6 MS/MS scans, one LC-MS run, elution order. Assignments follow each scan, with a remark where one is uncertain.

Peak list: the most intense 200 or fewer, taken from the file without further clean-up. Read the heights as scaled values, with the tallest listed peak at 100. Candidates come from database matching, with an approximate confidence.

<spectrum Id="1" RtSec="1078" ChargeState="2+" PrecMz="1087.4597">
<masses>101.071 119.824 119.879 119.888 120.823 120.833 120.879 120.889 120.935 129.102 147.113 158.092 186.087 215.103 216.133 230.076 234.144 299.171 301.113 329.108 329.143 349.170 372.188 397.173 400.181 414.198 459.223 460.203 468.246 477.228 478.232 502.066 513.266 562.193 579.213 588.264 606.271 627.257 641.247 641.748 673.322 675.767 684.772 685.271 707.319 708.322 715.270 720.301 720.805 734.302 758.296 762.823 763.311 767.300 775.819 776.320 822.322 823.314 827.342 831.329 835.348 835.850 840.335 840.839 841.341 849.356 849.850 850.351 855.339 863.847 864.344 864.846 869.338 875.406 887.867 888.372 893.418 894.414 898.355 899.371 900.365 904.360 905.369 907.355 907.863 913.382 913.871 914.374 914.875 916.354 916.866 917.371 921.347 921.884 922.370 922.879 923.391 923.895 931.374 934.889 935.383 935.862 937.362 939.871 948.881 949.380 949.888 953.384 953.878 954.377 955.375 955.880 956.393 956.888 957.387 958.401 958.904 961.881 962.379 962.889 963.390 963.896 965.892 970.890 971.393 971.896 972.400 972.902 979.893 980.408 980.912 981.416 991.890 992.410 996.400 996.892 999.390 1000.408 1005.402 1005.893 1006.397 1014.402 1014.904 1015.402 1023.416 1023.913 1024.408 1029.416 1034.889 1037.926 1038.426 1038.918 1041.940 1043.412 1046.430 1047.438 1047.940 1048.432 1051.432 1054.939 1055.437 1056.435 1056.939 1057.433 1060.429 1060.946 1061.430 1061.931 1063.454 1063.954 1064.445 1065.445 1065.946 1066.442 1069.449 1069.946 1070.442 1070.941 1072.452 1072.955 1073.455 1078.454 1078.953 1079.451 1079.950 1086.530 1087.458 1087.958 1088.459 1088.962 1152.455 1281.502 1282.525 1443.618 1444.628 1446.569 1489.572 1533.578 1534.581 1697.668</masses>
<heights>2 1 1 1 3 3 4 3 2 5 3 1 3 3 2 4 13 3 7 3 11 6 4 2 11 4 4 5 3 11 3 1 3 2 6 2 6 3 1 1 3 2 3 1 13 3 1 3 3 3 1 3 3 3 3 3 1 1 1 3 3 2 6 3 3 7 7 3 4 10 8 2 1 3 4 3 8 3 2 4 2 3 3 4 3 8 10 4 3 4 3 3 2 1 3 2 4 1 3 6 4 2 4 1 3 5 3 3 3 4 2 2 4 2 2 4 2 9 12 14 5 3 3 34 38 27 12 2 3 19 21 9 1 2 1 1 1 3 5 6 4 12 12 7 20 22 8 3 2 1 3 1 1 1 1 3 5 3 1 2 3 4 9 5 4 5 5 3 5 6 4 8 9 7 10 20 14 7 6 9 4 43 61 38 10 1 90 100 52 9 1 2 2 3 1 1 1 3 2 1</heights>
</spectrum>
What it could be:
1. VDNALQSGNSQESVTEQDSK + a calcium ion in place of two protons (+37.947 Da) (site open) 0.90
Explained peaks: 101.071: Q immonium, 129.102: y1-H2O, 147.113: y1, 215.103: b2, 216.133: y2-H2O, 234.144: y2, 299.171: int. NAL, 301.113: int. DNA, 329.143: b3, 349.170: y3, 372.188: a4, 400.181: b4, 414.198: int. DNAL, 459.223: y4-H2O, 460.203: y4-NH3, 477.228: y4, 478.232: y4 M+1, 513.266: b5, 588.264: y5-H2O, 606.271: y5, 707.319: y6, 708.322: y6 M+1, 715.270: y13-NH3++, 758.296: y14-H2O++, 767.300: y14++, 822.322: y15-H2O++, 831.329: y15++, 875.406: y8-H2O, 887.867: y16++, 888.372: y16++ M+1, 893.418: y8, 894.414: y8 M+1, 923.391: y17++, 923.895: y17++ M+1, 980.408: y18++, 980.912: y18++ M+1, 981.416: y18++ M+2, 1029.416: y19-NH3++, 1037.926: y19++, 1038.426: y19++ M+1, 1078.454: p-H2O++, 1078.953: p-H2O++ M+1, 1079.451: p-H2O++ M+2, 1079.950: p-H2O++ M+3, 1087.458: p++, 1087.958: p++ M+1, 1088.459: p++ M+2, 1088.962: p++ M+3, 1281.502: b12, 1446.569: y13, 1533.578: y14, 1534.581: y14 M+1, 1697.668: b16

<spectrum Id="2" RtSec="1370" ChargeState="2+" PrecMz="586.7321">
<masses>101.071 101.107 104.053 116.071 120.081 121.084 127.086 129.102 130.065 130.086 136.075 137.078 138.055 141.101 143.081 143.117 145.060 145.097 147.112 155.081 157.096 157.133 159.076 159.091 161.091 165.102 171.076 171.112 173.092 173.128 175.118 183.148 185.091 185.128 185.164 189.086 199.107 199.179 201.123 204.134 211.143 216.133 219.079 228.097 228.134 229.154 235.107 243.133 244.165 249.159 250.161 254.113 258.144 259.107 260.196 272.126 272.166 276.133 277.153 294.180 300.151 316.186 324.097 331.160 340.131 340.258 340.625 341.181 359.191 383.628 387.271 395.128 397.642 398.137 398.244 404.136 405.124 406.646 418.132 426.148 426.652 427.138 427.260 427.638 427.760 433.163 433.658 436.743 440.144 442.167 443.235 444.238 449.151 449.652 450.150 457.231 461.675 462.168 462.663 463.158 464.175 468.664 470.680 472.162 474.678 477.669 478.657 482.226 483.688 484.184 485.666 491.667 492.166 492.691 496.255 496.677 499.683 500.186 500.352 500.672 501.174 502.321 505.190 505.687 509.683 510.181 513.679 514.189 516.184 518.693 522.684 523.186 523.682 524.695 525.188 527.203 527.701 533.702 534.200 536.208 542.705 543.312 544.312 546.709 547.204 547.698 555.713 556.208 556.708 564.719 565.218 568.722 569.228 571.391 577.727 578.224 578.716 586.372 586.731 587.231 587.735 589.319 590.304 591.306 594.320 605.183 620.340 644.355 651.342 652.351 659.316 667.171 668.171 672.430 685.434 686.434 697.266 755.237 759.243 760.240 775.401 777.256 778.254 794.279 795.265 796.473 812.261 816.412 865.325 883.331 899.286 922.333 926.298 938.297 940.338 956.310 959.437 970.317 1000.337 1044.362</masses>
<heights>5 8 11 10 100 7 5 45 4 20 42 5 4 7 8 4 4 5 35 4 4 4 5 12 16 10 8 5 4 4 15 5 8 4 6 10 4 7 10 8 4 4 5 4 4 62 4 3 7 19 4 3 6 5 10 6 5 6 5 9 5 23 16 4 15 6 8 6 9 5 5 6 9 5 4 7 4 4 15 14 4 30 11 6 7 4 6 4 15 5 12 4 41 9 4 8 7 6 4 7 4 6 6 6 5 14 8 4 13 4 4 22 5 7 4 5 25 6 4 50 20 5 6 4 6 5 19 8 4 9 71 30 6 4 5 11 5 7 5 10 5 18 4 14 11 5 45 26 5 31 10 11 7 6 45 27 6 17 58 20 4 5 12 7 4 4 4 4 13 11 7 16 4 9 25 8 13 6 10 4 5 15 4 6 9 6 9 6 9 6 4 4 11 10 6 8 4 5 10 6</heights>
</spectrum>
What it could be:
1. TSTADYAMFK with a calcium ion in place of two protons (+37.947 Da) (unlocalised) 0.75
Explained peaks: 101.107: K immonium, 104.053: M immonium, 120.081: F immonium, 121.084: F immonium M+1, 129.102: y1-H2O, 130.086: y1-NH3, 136.075: Y immonium, 137.078: Y immonium M+1, 147.112: y1, 161.091: a2, 171.076: b2-H2O, 189.086: b2, 272.126: b3-H2O, 277.153: y2-NH3, 294.180: y2, 397.642: y6-H2O++, 398.137: y6-NH3++, 406.646: y6++, 433.163: y7-H2O++, 433.658: y7-NH3++, 442.167: y7++, 483.688: y8-H2O++, 492.691: y8++, 496.255: y4, 527.203: y9-H2O++, 527.701: y9-H2O++ M+1, 536.208: y9++, 577.727: p-H2O++, 578.224: p-H2O++ M+1, 586.731: p++, 587.231: p++ M+1, 587.735: p++ M+2, 659.316: y5, 794.279: y6-H2O, 795.265: y6-NH3, 865.325: y7-H2O, 883.331: y7

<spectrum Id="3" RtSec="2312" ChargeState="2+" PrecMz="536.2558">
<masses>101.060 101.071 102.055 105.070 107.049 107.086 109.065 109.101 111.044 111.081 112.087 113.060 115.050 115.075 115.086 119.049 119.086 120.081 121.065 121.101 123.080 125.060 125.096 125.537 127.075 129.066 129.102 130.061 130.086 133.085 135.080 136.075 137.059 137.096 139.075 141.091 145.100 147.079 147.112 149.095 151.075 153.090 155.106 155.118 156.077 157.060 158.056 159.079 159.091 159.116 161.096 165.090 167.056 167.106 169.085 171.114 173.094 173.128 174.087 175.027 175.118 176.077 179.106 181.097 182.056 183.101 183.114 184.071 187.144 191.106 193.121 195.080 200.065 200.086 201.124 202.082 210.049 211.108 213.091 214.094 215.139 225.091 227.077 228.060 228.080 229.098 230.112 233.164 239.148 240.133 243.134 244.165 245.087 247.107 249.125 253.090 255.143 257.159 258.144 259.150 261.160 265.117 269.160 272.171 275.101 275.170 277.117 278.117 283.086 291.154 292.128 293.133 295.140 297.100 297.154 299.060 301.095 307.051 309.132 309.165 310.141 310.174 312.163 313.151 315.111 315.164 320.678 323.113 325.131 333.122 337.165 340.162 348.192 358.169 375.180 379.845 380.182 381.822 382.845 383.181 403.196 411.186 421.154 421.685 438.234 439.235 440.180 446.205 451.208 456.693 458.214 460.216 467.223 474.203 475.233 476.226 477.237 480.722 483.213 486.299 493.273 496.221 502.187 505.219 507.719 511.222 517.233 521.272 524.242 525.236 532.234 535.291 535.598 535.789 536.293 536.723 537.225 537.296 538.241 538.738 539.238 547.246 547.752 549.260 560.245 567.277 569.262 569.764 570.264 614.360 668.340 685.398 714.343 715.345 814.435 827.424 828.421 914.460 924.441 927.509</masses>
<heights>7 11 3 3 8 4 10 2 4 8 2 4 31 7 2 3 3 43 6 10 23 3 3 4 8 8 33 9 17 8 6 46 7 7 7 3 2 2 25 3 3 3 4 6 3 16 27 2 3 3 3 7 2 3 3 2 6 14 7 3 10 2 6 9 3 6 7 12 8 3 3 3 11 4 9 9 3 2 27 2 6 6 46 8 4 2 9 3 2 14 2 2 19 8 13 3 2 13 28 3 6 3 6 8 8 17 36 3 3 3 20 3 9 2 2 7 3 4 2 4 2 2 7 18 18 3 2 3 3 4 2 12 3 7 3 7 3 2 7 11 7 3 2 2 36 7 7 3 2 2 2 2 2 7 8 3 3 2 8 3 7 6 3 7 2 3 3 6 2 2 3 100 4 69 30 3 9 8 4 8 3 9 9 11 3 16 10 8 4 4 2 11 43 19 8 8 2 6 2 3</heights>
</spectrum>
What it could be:
1. [+43.0058]-NSLFEYQK 0.90
Theoretical neutral mass: 1070.5033 Da; Error: -5.8 ppm; Species: Homo sapiens
Explained peaks: 101.071: Q immonium, 102.055: E immonium, 120.081: F immonium, 129.102: y1-H2O, 130.061: a1, 130.086: y1-NH3, 136.075: Y immonium, 147.112: y1, 158.056: b1, 227.077: b2-H2O, 228.060: b2-NH3, 228.080: b2-H2O M+1, 245.087: b2, 257.159: y2-H2O, 258.144: y2-NH3, 259.150: y2-NH3 M+1, 275.170: y2, 340.162: b3-H2O, 348.192: int. SLF, 358.169: b3, 438.234: y3, 439.235: y3 M+1, 440.180: int. FEY, 549.260: y4-H2O, 567.277: y4, 714.343: y5, 715.345: y5 M+1, 827.424: y6, 828.421: y6 M+1, 914.460: y7

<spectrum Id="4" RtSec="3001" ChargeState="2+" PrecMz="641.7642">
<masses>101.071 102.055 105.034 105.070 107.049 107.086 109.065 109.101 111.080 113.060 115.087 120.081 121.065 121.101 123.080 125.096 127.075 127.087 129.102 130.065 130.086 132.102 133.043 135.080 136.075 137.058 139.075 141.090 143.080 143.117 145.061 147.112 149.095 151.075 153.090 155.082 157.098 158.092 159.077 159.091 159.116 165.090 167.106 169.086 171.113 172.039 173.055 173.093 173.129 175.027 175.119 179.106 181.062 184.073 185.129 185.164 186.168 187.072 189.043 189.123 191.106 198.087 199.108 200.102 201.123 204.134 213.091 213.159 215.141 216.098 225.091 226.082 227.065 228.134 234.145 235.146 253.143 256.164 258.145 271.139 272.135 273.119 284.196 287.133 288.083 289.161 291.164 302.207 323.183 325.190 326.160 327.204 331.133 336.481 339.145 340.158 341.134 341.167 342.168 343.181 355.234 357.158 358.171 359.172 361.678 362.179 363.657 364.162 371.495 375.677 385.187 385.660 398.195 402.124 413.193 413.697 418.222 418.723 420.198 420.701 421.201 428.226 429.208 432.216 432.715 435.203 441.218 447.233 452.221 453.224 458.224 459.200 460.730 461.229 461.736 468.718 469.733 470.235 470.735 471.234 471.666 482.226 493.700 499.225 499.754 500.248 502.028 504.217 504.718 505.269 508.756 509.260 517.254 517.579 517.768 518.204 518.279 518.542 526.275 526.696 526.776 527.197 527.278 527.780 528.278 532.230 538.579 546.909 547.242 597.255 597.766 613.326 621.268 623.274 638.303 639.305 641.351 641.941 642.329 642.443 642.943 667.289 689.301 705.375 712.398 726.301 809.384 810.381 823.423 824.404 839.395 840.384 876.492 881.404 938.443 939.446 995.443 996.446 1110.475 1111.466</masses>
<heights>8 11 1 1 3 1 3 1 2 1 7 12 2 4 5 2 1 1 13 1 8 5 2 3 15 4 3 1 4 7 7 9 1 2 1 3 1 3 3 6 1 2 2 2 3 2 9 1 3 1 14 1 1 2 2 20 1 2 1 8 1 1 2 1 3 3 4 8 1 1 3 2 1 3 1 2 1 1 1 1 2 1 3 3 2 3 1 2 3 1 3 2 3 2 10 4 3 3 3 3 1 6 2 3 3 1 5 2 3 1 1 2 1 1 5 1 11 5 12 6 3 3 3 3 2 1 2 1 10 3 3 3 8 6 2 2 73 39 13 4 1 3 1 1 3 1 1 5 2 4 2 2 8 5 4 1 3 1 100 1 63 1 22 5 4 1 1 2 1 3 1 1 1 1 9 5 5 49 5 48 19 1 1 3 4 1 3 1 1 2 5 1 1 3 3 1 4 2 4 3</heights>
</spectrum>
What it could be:
1. [+43.0058]-EDGGGWWYNR 0.40
Explained peaks: 102.055: E immonium, 136.075: Y immonium, 145.061: a1, 158.092: y1-NH3, 159.091: W immonium, 173.055: b1, 175.119: y1, 272.135: y2-NH3, 288.083: b2, 289.161: y2, 402.124: b4, 435.203: y3-NH3, 452.221: y3, 453.224: y3 M+1, 638.303: y4, 639.305: y4 M+1, 881.404: y6, 995.443: y8, 996.446: y8 M+1, 1110.475: y9

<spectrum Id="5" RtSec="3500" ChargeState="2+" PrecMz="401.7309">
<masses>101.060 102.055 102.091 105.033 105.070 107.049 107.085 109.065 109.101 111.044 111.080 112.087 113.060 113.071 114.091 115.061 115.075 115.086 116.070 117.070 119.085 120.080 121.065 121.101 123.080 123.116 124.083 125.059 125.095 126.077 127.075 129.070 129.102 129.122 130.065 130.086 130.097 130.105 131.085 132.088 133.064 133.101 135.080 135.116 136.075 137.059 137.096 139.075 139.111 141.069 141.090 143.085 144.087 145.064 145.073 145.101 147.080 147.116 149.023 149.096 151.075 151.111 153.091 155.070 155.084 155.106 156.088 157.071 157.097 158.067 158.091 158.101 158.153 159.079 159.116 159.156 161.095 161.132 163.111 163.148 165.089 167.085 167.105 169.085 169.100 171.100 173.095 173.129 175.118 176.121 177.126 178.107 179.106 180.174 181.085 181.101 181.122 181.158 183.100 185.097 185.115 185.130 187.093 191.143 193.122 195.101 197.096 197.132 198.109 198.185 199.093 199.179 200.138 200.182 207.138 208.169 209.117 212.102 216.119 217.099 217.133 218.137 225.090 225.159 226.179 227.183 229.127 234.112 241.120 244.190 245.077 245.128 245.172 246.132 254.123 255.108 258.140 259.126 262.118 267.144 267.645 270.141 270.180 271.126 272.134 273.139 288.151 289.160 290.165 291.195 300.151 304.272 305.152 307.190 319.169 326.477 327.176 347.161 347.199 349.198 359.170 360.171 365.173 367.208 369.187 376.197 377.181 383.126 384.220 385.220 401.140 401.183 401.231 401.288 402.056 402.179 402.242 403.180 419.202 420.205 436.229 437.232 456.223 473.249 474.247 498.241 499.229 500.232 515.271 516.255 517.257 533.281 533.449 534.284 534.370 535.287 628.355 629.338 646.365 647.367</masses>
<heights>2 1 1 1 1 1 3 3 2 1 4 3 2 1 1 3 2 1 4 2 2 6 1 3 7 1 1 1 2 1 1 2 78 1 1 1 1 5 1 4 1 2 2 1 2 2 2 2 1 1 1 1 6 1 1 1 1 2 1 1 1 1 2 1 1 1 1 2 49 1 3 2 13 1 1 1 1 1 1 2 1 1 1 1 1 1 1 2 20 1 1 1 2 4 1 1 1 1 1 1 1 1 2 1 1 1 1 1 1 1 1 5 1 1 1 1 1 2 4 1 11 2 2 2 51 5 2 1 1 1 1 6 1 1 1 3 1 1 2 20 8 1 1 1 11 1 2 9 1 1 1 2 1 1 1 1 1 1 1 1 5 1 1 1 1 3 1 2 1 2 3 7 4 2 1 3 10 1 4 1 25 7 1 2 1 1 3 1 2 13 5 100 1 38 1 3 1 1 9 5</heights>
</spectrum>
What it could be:
1. [+43.0058]-IAVGPFR 0.75
Explained peaks: 112.087: R-NH3 immonium, 120.080: F immonium, 129.102: a1, 157.097: b1, 158.091: y1-NH3, 158.101: b1 M+1, 175.118: y1, 176.121: y1 M+1, 200.138: a2, 384.220: b4, 401.231: y3-H2O, 628.355: b6, 629.338: y6-NH3, 646.365: y6, 647.367: y6 M+1

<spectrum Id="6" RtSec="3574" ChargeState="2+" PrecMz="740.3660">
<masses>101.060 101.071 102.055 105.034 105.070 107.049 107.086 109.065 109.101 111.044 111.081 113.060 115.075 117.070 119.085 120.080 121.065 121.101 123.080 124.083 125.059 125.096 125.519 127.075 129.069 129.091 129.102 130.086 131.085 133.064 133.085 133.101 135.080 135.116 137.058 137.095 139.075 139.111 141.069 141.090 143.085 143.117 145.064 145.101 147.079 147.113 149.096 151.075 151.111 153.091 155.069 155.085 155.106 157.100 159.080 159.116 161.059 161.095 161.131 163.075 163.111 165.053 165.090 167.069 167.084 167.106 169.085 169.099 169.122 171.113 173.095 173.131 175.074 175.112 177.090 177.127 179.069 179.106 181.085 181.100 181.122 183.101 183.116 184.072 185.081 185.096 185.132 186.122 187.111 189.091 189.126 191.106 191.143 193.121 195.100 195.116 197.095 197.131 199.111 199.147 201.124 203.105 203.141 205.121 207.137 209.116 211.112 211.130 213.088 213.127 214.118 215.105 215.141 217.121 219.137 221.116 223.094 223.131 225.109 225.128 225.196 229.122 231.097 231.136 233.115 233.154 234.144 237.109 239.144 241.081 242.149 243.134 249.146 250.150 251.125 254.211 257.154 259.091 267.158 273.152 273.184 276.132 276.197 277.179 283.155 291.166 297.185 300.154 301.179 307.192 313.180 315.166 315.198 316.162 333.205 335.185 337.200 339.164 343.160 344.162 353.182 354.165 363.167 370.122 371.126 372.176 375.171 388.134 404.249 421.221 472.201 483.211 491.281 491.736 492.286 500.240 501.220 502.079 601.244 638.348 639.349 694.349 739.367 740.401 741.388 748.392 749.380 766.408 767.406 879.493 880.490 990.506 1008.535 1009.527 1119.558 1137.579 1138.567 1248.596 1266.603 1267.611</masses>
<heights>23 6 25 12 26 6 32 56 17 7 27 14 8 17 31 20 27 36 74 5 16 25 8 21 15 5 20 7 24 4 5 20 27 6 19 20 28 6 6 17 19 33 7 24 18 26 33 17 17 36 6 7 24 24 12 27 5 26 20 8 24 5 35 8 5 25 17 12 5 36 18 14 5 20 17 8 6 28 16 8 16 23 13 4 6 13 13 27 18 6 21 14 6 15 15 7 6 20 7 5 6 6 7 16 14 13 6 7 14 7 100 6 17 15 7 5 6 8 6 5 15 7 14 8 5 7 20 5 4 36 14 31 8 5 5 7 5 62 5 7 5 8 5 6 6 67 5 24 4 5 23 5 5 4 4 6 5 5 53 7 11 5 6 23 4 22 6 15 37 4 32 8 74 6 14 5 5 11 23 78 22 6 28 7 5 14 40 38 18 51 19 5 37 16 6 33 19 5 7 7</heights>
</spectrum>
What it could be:
1. [+43.0058]-GLEEELQFSLGSK 0.85
Theoretical neutral mass: 1478.7253 Da; Error: -5.3 ppm
Explained peaks: 101.071: Q immonium, 102.055: E immonium, 120.080: F immonium, 129.102: y1-H2O, 130.086: y1-NH3, 147.113: y1, 186.122: a2, 214.118: b2, 217.121: y2-NH3, 234.144: y2, 273.152: y3-H2O, 291.166: y3, 315.166: a3, 343.160: b3, 344.162: b3 M+1, 354.165: int. LEE-H2O, 363.167: int. QFS, 370.122: int. EEE-H2O, 371.126: int. EEE-H2O M+1, 372.176: int. LEE, 388.134: int. EEE, 404.249: y4, 472.201: b4, 491.281: y5, 492.286: y5 M+1, 501.220: int. LEEE, 601.244: b5, 638.348: y6, 639.349: y6 M+1, 748.392: y7-H2O, 749.380: y7-NH3, 766.408: y7, 767.406: y7 M+1, 879.493: y8, 880.490: y8 M+1, 1008.535: y9, 1119.558: y10-H2O, 1137.579: y10, 1248.596: y11-H2O

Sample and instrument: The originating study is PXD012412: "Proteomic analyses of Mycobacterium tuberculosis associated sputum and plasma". Organisms in this study: Mycobacterium tuberculosis and Homo sapiens. Proteins digested by filter-aided sample preparation (FASP) with trypsin; shotgun LC-MS/MS on an Ultimate 3000 nano-LC coupled to a Q Exactive mass spectrometer, data-dependent acquisition. Sample conditions: material: blood plasma; extract: FASP tryptic digest. Proteins were cut into peptides with trypsin. Instrument: Q Exactive (fragmentation by HCD).